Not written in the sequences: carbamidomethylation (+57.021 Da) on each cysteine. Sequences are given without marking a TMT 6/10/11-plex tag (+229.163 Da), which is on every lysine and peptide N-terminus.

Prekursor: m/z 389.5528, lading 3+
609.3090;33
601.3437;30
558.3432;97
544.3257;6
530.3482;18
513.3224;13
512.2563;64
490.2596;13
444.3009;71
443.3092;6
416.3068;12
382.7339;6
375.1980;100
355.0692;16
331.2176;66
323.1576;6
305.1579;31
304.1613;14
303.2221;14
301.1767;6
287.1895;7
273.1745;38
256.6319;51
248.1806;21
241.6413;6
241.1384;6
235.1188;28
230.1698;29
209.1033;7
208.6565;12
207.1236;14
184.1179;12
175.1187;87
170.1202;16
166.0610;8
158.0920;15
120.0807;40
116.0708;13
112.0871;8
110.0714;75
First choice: TINPHAER (near certain, 99%)
Mods: only the fixed ones
Elemental formula: C47[13C]4H84N15[15N]O15
Matched intensity: 75%
Backbone bonds with an ion: 7 of 7
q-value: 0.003
Source protein: Cysteine desulfurase (D0Y83_01785, A0A5P6N820)
Organism: Qipengyuania flava
Precursor neutral mass: 1165.637 Da
Order not shown by the fragments: none
Fragment ions: 375.1980 -> y3+; 558.3432 -> b3+; 175.1187 -> y1+; 110.0714 -> H immonium; 444.3009 -> b2+; 331.2176 -> b1+; 512.2563 -> y4+; 256.6319 -> y4++; 609.3090 -> y5+; 305.1579 -> y5++; 230.1698 -> whole tag; 235.1188 -> int(PH); 530.3482 -> a3+; 158.0920 -> y1-NH3+; 207.1236 -> int(PH-CO); 304.1613 -> y2+; 303.2221 -> a1+; 416.3068 -> a2+; 112.0871 -> R-NH3 immonium; 209.1033 -> int(HA)

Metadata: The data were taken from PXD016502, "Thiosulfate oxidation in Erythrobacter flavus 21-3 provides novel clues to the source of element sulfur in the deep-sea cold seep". Species sampled: Qipengyuania flava. Sample conditions: strain: 21-3; genome: CP032228; material: cells; genotype: wild type; medium: 2216E marine broth in artificial seawater. Enzyme used for proteolysis: trypsin. Mass spectrometer Q Exactive Plus, fragmentation HCD.